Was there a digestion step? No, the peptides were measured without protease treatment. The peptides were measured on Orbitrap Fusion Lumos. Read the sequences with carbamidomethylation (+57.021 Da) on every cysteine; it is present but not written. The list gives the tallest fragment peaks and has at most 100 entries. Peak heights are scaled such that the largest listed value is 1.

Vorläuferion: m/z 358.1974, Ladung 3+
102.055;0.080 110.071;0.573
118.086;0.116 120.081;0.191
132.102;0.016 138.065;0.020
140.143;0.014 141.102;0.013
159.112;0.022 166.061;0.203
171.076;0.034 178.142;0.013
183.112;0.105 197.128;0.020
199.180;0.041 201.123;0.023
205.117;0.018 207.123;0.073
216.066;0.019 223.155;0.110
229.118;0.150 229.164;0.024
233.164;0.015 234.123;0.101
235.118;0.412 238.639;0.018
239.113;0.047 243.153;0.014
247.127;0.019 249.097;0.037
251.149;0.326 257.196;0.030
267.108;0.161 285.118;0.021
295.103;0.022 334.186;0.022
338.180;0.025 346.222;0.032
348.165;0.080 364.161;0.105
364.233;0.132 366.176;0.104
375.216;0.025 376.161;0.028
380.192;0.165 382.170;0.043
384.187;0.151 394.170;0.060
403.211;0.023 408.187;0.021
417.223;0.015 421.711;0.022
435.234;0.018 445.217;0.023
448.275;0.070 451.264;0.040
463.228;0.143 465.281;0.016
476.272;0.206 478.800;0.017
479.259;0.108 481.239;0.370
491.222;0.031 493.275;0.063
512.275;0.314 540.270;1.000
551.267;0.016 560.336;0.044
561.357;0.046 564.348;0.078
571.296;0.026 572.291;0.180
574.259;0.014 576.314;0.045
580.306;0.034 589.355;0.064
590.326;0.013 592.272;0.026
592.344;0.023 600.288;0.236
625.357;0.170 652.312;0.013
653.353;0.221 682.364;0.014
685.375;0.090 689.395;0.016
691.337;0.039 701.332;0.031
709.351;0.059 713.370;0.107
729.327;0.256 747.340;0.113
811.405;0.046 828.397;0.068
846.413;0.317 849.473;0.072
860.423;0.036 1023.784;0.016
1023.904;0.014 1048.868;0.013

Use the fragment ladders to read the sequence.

At charge 3+, a precursor m/z of 358.1974 gives a neutral mass of 1071.570 Da.

y series, read from the C-terminus, starting from water plus a proton (19.018):
y1 118.086: +99.068 = V
y2 247.127: +129.041 = E
y3 384.187: +137.060 = H
y4 481.239: +97.052 = P
y5 580.306: +99.067 = V
y6 709.351: +129.045 = E
y7 846.413: +137.062 = H
The whole peptide (MH+) lies 226.16 above the last y ion, matching perhaps L/I + L/I

The b series is read from the N-terminus and starts from a proton (1.007):
b? 364.233: +363.226 = a gap, not read here
b? 493.275: +129.042 = E
b? 592.344: +99.069 = V
b? 689.395: +97.051 = P
Mass difference, last b ion to MH+ minus H2O: 365.17 = a gap, not read here

Putting the steps together: [226.16 Da]HEVPHEV. This is not a full sequence.

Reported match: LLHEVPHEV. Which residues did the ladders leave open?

LL weighs 226.168, for the gap of 226.16.
Total: 1071.571 Da calculated, 1071.570 Da from the precursor.

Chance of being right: 0.99
Explained peaks:
m/z 102.06: imm(E)
m/z 110.07: imm(H)
m/z 118.09: y1
m/z 199.18: a2
m/z 229.12: y2-H2O
m/z 247.13: y2
m/z 334.19: int. VPH
m/z 346.22: b3-H2O
m/z 364.16: int. PHE
m/z 364.23: b3
m/z 366.18: y3-H2O
m/z 380.19: int. LHE
m/z 384.19: y3
m/z 463.23: y4-H2O
m/z 465.28: a4
m/z 479.26: int. LHEV
m/z 481.24: y4
m/z 493.28: b4
m/z 564.35: a5
m/z 580.31: y5
m/z 592.34: b5
m/z 689.40: b6
m/z 691.34: y6-H2O
m/z 709.35: y6
m/z 828.40: y7-H2O
m/z 846.41: y7